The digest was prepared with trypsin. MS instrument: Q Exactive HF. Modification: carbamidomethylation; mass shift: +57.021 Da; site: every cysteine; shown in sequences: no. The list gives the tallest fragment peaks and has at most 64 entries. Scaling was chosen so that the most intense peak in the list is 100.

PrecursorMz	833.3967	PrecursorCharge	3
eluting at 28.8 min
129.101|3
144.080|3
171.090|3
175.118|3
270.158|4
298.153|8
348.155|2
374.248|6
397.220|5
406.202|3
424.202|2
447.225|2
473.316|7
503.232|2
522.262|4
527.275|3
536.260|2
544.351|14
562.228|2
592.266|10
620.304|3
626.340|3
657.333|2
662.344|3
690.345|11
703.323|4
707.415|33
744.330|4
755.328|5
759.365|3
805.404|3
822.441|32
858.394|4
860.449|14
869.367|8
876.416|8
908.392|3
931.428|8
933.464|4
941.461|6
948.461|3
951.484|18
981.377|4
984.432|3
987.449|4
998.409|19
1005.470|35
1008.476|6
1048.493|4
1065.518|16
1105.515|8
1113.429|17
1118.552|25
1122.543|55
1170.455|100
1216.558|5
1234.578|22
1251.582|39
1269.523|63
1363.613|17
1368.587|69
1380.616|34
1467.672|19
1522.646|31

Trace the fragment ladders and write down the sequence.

Precursor m/z = 833.3967, charge = 3+, neutral mass = 2497.168 Da.

y series, read from the C-terminus, starting from water plus a proton (19.018):
y1 175.118: +156.100 = R
y3 374.248: +199.130 = possibly A + K
y4 473.316: +99.068 = V
y5 544.351: +71.035 = A
y6 707.415: +163.064 = Y
y7 822.441: +115.026 = D
y8 951.484: +129.043 = E
y9 1065.518: +114.034 = N
y10 1122.543: +57.025 = G
y11 1251.582: +129.039 = E
y12 1380.616: +129.034 = E
Remaining mass between the last y ion and MH+: 1117.56 = a gap, not read here

b ladder from the N-terminus, baseline proton = 1.007:
b? 690.345: +689.338 = a gap, not read here
b? 876.416: +186.071 = W
b? 1005.470: +129.054 = E
b? 1118.552: +113.082 = L/I

So far the sequence reads <gap 689.338>WELEEGNEDYAV<gap 199.130>R, with masses in place of the unread parts. Leu and Ile weigh the same, so both are written L.

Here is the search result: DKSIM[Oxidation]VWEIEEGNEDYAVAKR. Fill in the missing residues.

The gap of 689.338 is DKSIM[Oxidation]V, calculated 689.342.
The gap of 199.130 is AK, calculated 199.132.
Peptide mass: 2497.180 Da (calculated).

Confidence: 0.98
Matched peaks: 1122.543 (y(10)) | 1251.582 (y(11)) | 1005.470 (b(8)) | 1380.616 (y(12)) | 707.415 (y(6)) | 822.441 (y(7)) | 1118.552 (b(9)) | 1234.578 (y(11)-NH3) | 951.484 (y(8)) | 1363.613 (y(12)-NH3) | 1065.518 (y(9)) | 544.351 (y(5)) | 690.345 (b(6)) | 1105.515 (y(10)-NH3) | 876.416 (b(7)) | 473.316 (y(4)) | 374.248 (y(3)) | 941.461 (b(8)-CH4SO) | 987.449 (b(8)-H2O) | 1048.493 (y(9)-NH3) | 933.464 (y(8)-H2O) | 527.275 (b(5)-CH4SO) | 175.118 (y(1)) | 805.404 (y(7)-NH3) | 562.228 (int(M[Oxidation]VWE)) | 348.155 (int(SIM[Oxidation])) | 447.225 (int(SIM[Oxidation]V)) | 503.232 (b(8)(2+))